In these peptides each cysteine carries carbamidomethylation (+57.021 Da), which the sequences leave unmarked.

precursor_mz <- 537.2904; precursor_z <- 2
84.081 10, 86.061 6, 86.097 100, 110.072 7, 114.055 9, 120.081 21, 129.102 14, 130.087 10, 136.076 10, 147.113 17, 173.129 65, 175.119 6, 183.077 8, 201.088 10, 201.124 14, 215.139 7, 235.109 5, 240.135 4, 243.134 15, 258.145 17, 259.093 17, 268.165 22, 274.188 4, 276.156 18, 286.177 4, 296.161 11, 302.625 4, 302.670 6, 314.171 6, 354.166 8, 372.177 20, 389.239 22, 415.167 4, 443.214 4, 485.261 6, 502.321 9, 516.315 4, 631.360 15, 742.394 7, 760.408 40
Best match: [+42.0106]-ASIEEILEK - 99%
Mods: acetylation on the N-terminus
Monoisotopic mass: 1072.5652 Da
Intensity explained: 83%
Bonds covered: 8 of 8
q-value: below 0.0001
From protein: Beta-ureidopropionase (EmuJ_000482700, A0A068XZC7)
Organism: Echinococcus multilocularis
Measured neutral mass: 1072.566 Da
Order not shown by the fragments: none
Matched peaks:
- imm. K-NH3, 84.081
- a1, 86.061
- imm. L/I, 86.097
- b1, 114.055
- y1-H2O, 129.102
- y1-NH3, 130.087
- y1, 147.113
- int. SI-CO, 173.129
- b2-H2O, 183.077
- b2, 201.088
- int. SI, 201.124
- int. IE-CO, 215.139
- int. IE, 243.134
- y2-H2O, 258.145
- int. EE, 259.093
- y2, 276.156
- a3, 286.177
- b3-H2O, 296.161
- b3, 314.171
- int. IEE-H2O, 354.166
- int. IEE, 372.177
- y3, 389.239
- b4, 443.214
- int. IEEI, 485.261
- y4, 502.321
- y5, 631.360
- y6-H2O, 742.394
- y6, 760.408

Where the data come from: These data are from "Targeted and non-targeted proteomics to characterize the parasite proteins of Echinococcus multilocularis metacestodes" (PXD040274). The analysed material came from Echinococcus multilocularis. Vesicle tissue lysed in 8 M urea, reduced, alkylated, short SDS-PAGE, lane cut into five slices, in-gel trypsin digestion; nanoLC C18 40-min gradient on Q Exactive, data-dependent top-10 label-free acquisition. Experimental condition: material: metacestode vesicle tissue; method: nanoLC C18, Q Exactive, data-dependent label-free. The proteins were cleaved with trypsin. Fragmented by HCD.